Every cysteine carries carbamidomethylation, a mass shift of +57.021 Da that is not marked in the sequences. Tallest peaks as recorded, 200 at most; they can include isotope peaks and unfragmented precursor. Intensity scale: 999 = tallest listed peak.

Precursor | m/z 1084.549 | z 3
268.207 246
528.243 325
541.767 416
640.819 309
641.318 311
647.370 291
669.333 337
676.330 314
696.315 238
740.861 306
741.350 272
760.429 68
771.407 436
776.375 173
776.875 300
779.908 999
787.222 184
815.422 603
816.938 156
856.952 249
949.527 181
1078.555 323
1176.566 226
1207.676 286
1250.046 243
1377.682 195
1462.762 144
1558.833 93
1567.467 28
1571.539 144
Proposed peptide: SGTGPAGPAAGTGVQAAEAAAPLTADSDVLEVLMR (60%) or something unlisted (40%)
Peak assignments:
  528.243 b7
  696.315 b9
  760.429 y6
  771.407 y14-NH3 2+
  779.908 y14 2+
  815.422 y15 2+
  1078.555 precursor-H2O 3+
  1176.566 y10
  1558.833 y14

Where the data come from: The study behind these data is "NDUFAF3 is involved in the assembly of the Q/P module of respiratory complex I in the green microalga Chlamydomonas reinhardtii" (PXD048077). organism=Chlamydomonas reinhardtii. The study asks how mitochondrial complex I, including the ferredoxin bridge and carbonic anhydrase domain, is assembled in Chlamydomonas reinhardtii, focusing on the assembly factor NDUFAF3. Mitochondria from a strain with C-terminally 3xFLAG-tagged NDUFAF3 were used for anti-FLAG immunoprecipitations, compared with wild-type mitochondria. Protein G immunoprecipitations with or without TYKY antibodies were also run, and interacting proteins were identified by mass spectrometry. Sample details: material: purified mitochondria; extract: immunoprecipitation eluate. Proteins were proteolysed with trypsin. These spectra were measured on Q Exactive.